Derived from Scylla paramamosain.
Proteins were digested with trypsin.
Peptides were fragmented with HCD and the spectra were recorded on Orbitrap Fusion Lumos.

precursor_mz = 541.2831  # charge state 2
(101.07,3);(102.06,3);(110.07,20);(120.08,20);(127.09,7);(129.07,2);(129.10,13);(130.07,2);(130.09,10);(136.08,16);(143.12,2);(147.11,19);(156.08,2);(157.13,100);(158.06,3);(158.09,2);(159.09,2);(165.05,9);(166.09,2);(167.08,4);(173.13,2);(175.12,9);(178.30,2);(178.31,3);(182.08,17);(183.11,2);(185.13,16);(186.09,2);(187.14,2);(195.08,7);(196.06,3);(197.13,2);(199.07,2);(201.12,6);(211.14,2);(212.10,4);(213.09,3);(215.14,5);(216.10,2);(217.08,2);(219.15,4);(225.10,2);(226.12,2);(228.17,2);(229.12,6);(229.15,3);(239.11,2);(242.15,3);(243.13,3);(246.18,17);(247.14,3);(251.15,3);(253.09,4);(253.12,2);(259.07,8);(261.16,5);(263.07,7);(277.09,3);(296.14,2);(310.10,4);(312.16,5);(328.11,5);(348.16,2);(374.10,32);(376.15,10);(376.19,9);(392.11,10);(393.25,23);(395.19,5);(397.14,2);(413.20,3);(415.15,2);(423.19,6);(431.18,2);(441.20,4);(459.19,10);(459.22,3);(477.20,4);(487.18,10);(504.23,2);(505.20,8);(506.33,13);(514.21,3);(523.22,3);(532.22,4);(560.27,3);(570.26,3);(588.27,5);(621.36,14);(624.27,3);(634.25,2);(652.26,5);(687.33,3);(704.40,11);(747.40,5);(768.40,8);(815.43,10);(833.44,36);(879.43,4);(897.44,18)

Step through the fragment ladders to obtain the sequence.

Neutral mass 1080.552 Da (precursor m/z 541.2831, 2+).

y series from the C-terminal end, starting value H2O + H+ (19.018):
y1 147.11: +128.09 = K
y2 246.18: +99.07 = V
y3 393.25: +147.07 = F
y4 506.33: +113.08 = L/I
y5 621.36: +115.03 = D
y6 768.40: +147.04 = M(+15.99)
y7 897.44: +129.04 = E
Between the last y ion and the whole peptide (MH+): 184.12 = a gap, perhaps A + L/I

Sequence with mass gaps: (184.12 Da)EM(ox)DLFVK. L stands for leucine or isoleucine, which have the same mass.

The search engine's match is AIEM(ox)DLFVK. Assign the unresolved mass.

- AI: calculated 184.121, observed 184.12
Total: 1080.553 Da calculated, 1080.552 Da from the precursor.

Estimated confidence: very high, 99%
Identified fragments: 147.11 y1 | 246.18 y2 | 393.25 y3 | 506.33 y4 | 621.36 y5 | 768.40 y6 | 897.44 y7 | 185.13 b2 | 129.10 y1-H2O | 130.09 y1-NH3 | 228.17 y2-H2O | 229.15 y2-NH3 | 704.40 y6-CH4SO | 376.19 y6-NH3++ | 833.44 y7-CH4SO | 879.43 y7-H2O | 157.13 a2 | 374.10 internal EM(ox)D-H2O | 376.15 internal M(ox)DL | 392.11 internal EM(ox)D | 505.20 internal IEM(ox)D | 523.22 internal M(ox)DLF | 102.06 E immonium | 120.08 F immonium